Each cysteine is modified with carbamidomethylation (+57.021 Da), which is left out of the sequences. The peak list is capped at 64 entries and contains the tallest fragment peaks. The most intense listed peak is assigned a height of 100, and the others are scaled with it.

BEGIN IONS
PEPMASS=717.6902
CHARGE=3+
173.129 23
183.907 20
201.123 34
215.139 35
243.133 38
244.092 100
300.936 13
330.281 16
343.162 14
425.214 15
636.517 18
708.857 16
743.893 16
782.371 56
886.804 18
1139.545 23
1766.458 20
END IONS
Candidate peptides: {"DQVETKPTIGSNVEEVSYR": 0.90}
Modified residues: none
Formula: C91H147N25O35
Calculated mass: 2150.0491 Da
Error: -0.2 ppm
Bond coverage: 5 of 18
Protein match: ADP-ribosylation factor-like protein 5 (arl-5, P34212)
Protein positions: 41-59
Taxon: Caenorhabditis elegans
Order not fixed by the main ion series: D1-Q2, E4-I9, G10-V13, E14-V16, S17-R19
Peak annotations: 215.139 = int. TI | 244.092 = b2 | 343.162 = b3 | 425.214 = y3 | 782.371 = y6 | 1139.545 = y10

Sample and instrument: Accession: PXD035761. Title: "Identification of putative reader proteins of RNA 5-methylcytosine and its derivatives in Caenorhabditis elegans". The analysed material came from Caenorhabditis elegans. Recorded for this sample: material: whole worm lysate, RNA bait pulldown; time: gravid adult; medium: NGM plates with E. coli HB101. Digest: trypsin. Instrument | Q Exactive. Where isotope peaks gave a fragment's charge, it was converted to its singly charged m/z.